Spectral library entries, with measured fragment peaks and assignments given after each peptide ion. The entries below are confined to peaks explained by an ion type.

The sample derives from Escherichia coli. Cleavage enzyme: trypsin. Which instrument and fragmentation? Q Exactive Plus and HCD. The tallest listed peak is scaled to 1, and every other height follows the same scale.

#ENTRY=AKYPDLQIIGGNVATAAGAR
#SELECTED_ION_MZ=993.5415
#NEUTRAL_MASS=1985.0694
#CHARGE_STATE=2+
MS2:
mz[175.118]=0.08 y1
mz[200.140]=0.32 b2
mz[213.087]=0.10 int. PD
mz[303.177]=0.13 y3
mz[326.170]=0.09 int. PDL
mz[345.191]=0.15 b3-H2O
mz[363.202]=0.39 b3
mz[374.213]=0.09 y4
mz[376.150]=0.09 int. YPD
mz[445.252]=0.09 y5
mz[454.230]=0.27 int. PDLQ
mz[489.233]=0.05 int. YPDL
mz[546.301]=0.13 y6
mz[567.313]=0.23 int. PDLQI
mz[575.282]=0.12 b5
mz[617.341]=0.17 y7
mz[680.399]=0.09 int. PDLQII
mz[688.367]=0.12 b6
mz[799.403]=0.08 b7-NH3
mz[812.444]=0.28 y17 2+
mz[816.426]=0.12 b7
mz[830.442]=0.05 y9
mz[887.471]=0.25 y10
mz[893.972]=0.28 y18 2+
mz[929.506]=0.19 b8
mz[944.490]=1.00 y11
mz[985.021]=0.13 precursor-NH3 2+
mz[1042.585]=0.15 b9
mz[1057.574]=0.90 y12
mz[1170.656]=0.42 y13
mz[1281.689]=0.05 y14-NH3
mz[1298.718]=0.37 y14
mz[1411.811]=0.24 y15
mz[1526.837]=0.05 y16
mz[1623.881]=0.62 y17
mz[1786.933]=0.04 y18
//
How sure: 99%

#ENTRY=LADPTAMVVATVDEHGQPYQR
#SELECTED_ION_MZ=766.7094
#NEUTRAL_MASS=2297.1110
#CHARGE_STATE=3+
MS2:
mz[175.119]=0.25 y1
mz[185.129]=0.80 b2
mz[300.155]=0.86 b3
mz[401.182]=0.41 int. PTAM
mz[500.253]=0.39 int. PTAMV
mz[563.294]=1.00 y4
mz[665.313]=0.33 y11 2+
mz[666.995]=0.45 y18 3+
mz[700.830]=0.52 y12 2+
mz[748.372]=0.65 y6
mz[750.364]=0.93 y13 2+
mz[799.900]=0.71 y14 2+
mz[865.420]=0.67 y15 2+
mz[885.431]=0.35 y7
mz[900.939]=0.60 y16 2+
mz[951.457]=0.36 y17 2+
mz[999.987]=0.75 y18 2+
mz[1014.476]=0.33 y8
mz[1129.502]=0.58 y9
mz[1228.562]=0.27 y10
mz[1329.623]=0.39 y11
mz[1400.655]=0.61 y12
mz[1499.726]=0.39 y13
//
How sure: 99%

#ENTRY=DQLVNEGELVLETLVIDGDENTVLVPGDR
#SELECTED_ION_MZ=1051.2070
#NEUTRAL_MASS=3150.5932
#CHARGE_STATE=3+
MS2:
mz[244.092]=0.12 b2
mz[357.176]=0.09 b3
mz[427.191]=0.03 y4-NH3
mz[444.219]=1.00 y4
mz[456.247]=0.04 b4
mz[543.288]=0.13 y5
mz[656.371]=0.10 y6
mz[699.327]=0.03 b6
mz[755.433]=0.01 y7
mz[856.481]=0.01 y8
mz[868.370]=0.01 b8-NH3
mz[970.519]=0.01 y9
mz[981.452]=0.01 b9-NH3
mz[998.477]=0.04 b9
mz[1079.535]=0.01 b10-H2O
mz[1080.528]=0.04 b10-NH3
mz[1097.545]=0.07 b10
mz[1193.616]=0.01 b11-NH3
mz[1210.619]=0.04 b11
mz[1271.628]=0.04 y12
mz[1386.647]=0.05 y13
mz[1499.735]=0.05 y14
mz[1598.789]=0.01 y15
//
How sure: 99%

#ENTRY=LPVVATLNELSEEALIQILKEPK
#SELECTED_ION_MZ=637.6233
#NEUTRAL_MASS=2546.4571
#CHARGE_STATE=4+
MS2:
mz[189.087]=0.09 int. SE-CO
mz[197.129]=0.10 int. PV
mz[201.123]=0.49 int. LS
mz[215.139]=0.11 int. TL
mz[217.081]=0.26 int. SE
mz[226.083]=0.09 int. NE-H2O
mz[226.155]=0.08 y2-H2O
mz[242.150]=0.11 y4-H2O 2+
mz[244.094]=0.16 int. NE
mz[244.166]=0.49 y2
mz[296.196]=0.09 int. PVV
mz[346.125]=0.09 int. SEE
mz[355.198]=0.08 y3-H2O
mz[367.236]=0.12 int. PVVA
mz[373.207]=0.08 y3
mz[409.282]=0.15 b4
mz[480.322]=0.15 b5
mz[563.356]=0.29 b6-H2O
mz[581.369]=0.13 b6
mz[641.396]=0.27 y11 2+
mz[676.445]=0.08 b7-H2O
mz[705.926]=0.21 y12 2+
mz[749.429]=1.00 y13 2+
mz[808.493]=0.14 b8
mz[855.533]=0.14 y7
mz[937.537]=0.34 b9
mz[968.618]=0.16 y8
//
How sure: 99%